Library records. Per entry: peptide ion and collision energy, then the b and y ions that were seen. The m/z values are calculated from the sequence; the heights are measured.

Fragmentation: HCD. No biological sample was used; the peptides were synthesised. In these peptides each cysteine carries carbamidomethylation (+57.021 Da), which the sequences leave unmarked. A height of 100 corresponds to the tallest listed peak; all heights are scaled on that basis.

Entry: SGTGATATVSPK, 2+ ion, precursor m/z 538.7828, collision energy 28
932.505 12 = y10
833.400 8 = b10
831.457 87 = y9
774.436 38 = y8
703.398 100 = y7
602.351 47 = y6
546.252 3 = b7
531.314 30 = y5
475.215 8 = b6
466.756 21 = y10++
430.266 9 = y4
374.167 15 = b5
331.198 58 = y3
303.130 8 = b4
246.108 25 = b3
244.166 71 = y2
147.113 20 = y1
145.061 8 = b2

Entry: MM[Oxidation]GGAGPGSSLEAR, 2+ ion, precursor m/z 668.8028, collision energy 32
1205.558 2 = y13
1058.522 100 = y12
1001.501 15 = y11
944.480 21 = y10
873.442 70 = y9
816.421 58 = y8
719.368 9 = y7
662.347 9 = y6
603.283 6 = y13++
575.315 11 = y5
521.185 2 = b6
488.283 5 = y4
464.163 5 = b5
437.225 6 = y9++
408.714 11 = y8++
393.126 7 = b4
375.199 5 = y3
336.105 7 = b3
279.083 24 = b2
246.156 17 = y2
175.119 8 = y1

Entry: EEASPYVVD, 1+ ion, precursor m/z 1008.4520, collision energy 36
776.346 7 = b7
677.278 13 = b6
592.298 21 = y5
514.214 19 = b5
495.245 4 = y4
417.162 27 = b4
330.130 75 = b3
259.092 100 = b2

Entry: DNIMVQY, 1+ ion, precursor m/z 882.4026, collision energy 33
573.270 5 = b5
474.202 21 = b4
409.208 1 = y3
343.161 100 = b3
310.140 7 = y2
230.077 69 = b2
182.081 2 = y1

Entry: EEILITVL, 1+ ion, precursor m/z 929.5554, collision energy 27
798.461 5 = b7
699.392 15 = b6
598.345 23 = b5
558.386 2 = y5
485.261 99 = b4
445.302 3 = y4
372.177 100 = b3
332.218 4 = y3
259.092 29 = b2
231.170 7 = y2

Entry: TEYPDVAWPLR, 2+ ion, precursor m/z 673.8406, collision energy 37
1116.584 17 = y9
953.520 100 = y8
856.468 35 = y7
741.441 59 = y6
642.372 40 = y5
571.335 26 = y4
477.264 11 = y8++
394.161 3 = b3
385.256 35 = y3
231.098 85 = b2
175.119 14 = y1

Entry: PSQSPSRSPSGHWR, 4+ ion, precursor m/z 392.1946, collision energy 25
827.401 1 = b8
826.395 1 = y7
739.363 2 = y6
642.311 3 = y5
627.310 100 = y11++
583.794 69 = y10++
555.279 5 = y4
535.268 7 = y9++
534.757 5 = b11++
506.246 1 = b10++
498.257 5 = y3
497.235 2 = b5
491.752 2 = y8++
490.240 17 = y13+++
461.229 4 = y12+++
418.543 13 = y11+++
414.204 3 = b8++
413.701 1 = y7++
402.527 4 = b12+++
400.183 2 = b4
389.532 13 = y10+++
370.688 3 = b7++
370.185 3 = y6++
361.198 22 = y2
313.151 1 = b3
278.143 2 = y4++
249.632 10 = y3++
185.092 7 = b2
175.119 5 = y1

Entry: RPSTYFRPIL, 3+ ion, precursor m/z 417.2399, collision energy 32
808.472 27 = y6
752.373 11 = b6
645.408 100 = y5
605.304 19 = b5
559.809 9 = b9++
503.267 24 = b8++
498.340 31 = y4
454.741 31 = b7++
442.241 61 = b4
342.239 10 = y3
341.193 11 = b3
254.161 31 = b2
245.186 38 = y2
132.102 73 = y1

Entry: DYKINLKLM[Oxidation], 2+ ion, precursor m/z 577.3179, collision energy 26
988.583 7 = b8
875.538 13 = y7
747.443 54 = y6
634.359 51 = y5
519.804 100 = y8++
494.795 10 = b8++
438.273 80 = y7++
407.232 11 = y3
407.193 9 = b3
279.137 18 = y2
279.098 6 = b2
166.053 20 = y1

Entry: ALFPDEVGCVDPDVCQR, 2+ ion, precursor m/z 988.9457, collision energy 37
1645.694 3 = y14
1548.642 2 = y13
1433.615 2 = y12
1304.572 6 = y11
1205.504 20 = y10
1148.482 5 = y9
988.452 4 = y8
889.383 8 = y7
774.356 100 = y6
677.304 2 = y5
562.277 36 = y4
463.208 7 = y3
303.178 3 = y2
185.128 16 = b2
175.119 7 = y1

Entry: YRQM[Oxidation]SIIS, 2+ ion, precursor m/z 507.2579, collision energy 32
908.466 7 = b7
795.382 100 = b6
682.298 62 = b5
595.266 18 = b4
448.230 6 = b3
398.195 4 = b6++
341.652 27 = b5++
320.172 5 = b2
298.136 11 = b4++
219.134 24 = y2
106.050 12 = y1

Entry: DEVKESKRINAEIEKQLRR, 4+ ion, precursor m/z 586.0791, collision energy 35
821.426 2 = b14++
742.761 3 = y18+++
699.747 45 = y17+++
685.399 6 = y11++
666.724 100 = y16+++
633.337 2 = b16+++
628.857 5 = y10++
624.025 87 = y15+++
601.283 3 = b5
600.323 2 = b10++
581.011 37 = y14+++
572.363 5 = y4
571.836 5 = y9++
552.001 5 = y13+++
509.302 3 = y12+++
471.796 13 = y7++
444.304 2 = y3
415.254 2 = y6++
350.732 31 = y5++
344.145 3 = b3
286.685 3 = y4++
245.077 69 = b2
175.119 34 = y1